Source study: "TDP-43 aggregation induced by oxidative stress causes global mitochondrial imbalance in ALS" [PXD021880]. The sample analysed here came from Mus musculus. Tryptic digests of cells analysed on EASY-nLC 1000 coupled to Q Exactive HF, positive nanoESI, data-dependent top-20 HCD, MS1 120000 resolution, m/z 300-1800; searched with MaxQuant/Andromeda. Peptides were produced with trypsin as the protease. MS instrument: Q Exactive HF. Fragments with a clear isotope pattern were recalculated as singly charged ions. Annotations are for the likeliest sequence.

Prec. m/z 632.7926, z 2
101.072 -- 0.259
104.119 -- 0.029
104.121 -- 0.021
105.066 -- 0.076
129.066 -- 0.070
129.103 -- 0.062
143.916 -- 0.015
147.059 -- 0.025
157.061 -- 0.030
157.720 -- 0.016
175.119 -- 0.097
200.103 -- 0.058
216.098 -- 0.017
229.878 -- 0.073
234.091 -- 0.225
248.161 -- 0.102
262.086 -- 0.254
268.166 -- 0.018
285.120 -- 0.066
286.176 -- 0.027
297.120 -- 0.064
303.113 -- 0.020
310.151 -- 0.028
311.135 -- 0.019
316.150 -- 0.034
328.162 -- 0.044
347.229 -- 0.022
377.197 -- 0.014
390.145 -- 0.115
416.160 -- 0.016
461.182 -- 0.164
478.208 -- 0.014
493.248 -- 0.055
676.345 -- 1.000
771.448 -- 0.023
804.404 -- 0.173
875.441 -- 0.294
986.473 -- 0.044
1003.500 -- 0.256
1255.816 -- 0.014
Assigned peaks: {"175.119": "y1+", "377.197": "y3+", "676.345": "y6+", "804.404": "y7+", "875.441": "y8+", "1003.500": "y9+", "262.086": "b2+", "390.145": "b3+", "461.182": "b4+", "986.473": "y9-NH3+", "493.248": "y9-H2O++", "234.091": "a2+", "200.103": "int QA", "303.113": "int C(pam)Q", "328.162": "int QAQ", "101.072": "imm Q"}
ID: SC(pam)QAQPTTMAR 75%; other 25%
Precursor neutral mass: 1263.571 Da